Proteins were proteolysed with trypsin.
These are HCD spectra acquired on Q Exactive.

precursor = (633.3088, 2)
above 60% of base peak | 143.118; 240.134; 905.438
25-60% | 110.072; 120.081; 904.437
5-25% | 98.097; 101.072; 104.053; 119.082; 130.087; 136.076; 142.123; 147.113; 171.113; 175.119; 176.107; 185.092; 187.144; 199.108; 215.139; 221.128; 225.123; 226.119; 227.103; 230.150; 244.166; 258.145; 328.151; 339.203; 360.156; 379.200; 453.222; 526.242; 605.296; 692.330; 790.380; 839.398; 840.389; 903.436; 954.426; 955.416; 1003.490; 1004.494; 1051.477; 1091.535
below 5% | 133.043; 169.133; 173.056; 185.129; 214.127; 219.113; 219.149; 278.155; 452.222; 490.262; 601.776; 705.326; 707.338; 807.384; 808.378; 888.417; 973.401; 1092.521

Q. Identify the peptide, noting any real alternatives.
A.
1) ITPDFSPETMK - 0.99

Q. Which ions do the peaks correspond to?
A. 104.053 -> immonium M | 120.081 -> immonium F | 130.087 -> y1-NH3 | 147.113 -> y1 | 187.144 -> a2 | 215.139 -> b2 | 278.155 -> y2 | 328.151 -> internal PET | 360.156 -> internal PDF | 379.200 -> y3 | 526.242 -> y9++ | 605.296 -> y5 | 692.330 -> y6 | 839.398 -> y7 | 954.426 -> y8 | 1051.477 -> y9

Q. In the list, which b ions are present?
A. b2.